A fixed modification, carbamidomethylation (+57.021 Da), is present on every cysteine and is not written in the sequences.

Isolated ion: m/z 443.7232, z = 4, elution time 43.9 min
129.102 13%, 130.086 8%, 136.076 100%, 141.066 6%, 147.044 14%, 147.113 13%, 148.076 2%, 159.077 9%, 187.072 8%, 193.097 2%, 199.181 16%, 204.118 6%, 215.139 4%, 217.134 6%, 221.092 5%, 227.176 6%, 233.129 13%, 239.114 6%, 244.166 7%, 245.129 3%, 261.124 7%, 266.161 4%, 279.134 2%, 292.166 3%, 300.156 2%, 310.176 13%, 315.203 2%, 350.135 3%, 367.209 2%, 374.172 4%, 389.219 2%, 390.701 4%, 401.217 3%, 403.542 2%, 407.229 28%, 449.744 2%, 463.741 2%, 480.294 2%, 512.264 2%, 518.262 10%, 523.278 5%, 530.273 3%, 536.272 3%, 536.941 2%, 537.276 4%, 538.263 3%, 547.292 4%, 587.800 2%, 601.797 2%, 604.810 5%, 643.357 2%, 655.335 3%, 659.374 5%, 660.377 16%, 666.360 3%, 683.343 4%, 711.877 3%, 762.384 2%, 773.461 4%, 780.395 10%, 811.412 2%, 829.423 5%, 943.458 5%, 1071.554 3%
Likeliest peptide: YGEITHKYPFEPYK
Confidence: 99%
Share of listed intensity explained: 75%; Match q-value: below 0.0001; Neutral mass: 1770.864 Da; Residues the ladder does not order: none
Labelled peaks:
129.102	y1-H2O
130.086	y1-NH3
136.076	immonium Y
147.113	y1
159.077	GE-CO internal
187.072	GE internal
193.097	a2
204.118	y3^2+
215.139	IT internal
217.134	PF-CO internal
221.092	b2
233.129	YP-CO internal
239.114	TH internal
245.129	PF internal
261.124	YP internal
266.161	HK internal
292.166	y2-H2O
300.156	GEI internal
310.176	y2
350.135	b3
367.209	THK internal
374.172	PFE internal
389.219	y3-H2O
390.701	y6^2+
403.542	y9^3+
407.229	y3
480.294	ITHK internal
518.262	y4-H2O
530.273	THKY internal
536.272	y4
536.941	y13^3+
604.810	y9^2+
655.335	y10^2+
683.343	y5
711.877	y11^2+
762.384	y6-H2O
780.395	y6
811.412	b7-H2O
829.423	b7
943.458	y7
1071.554	y8
Looks chimeric with: LLLTMAPK/2 at m/z 443.77, with b2 227.176, y2 244.166, y3 315.203, y5 547.292, y6 660.377, y7 773.461

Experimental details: The study covers Sulfurospirillum multivorans and Sulfurospirillum cavolei NBRC 109482. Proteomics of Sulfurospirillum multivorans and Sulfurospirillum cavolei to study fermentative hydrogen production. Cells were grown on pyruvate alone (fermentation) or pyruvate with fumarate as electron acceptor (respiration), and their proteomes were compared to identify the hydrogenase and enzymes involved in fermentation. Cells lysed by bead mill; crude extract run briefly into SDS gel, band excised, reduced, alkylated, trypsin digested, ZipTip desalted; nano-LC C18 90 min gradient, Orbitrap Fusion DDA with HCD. The sample: material: cells; extract: crude extract, short SDS gel cleanup. The protease used was trypsin. Spectra were recorded on Orbitrap Fusion using HCD fragmentation.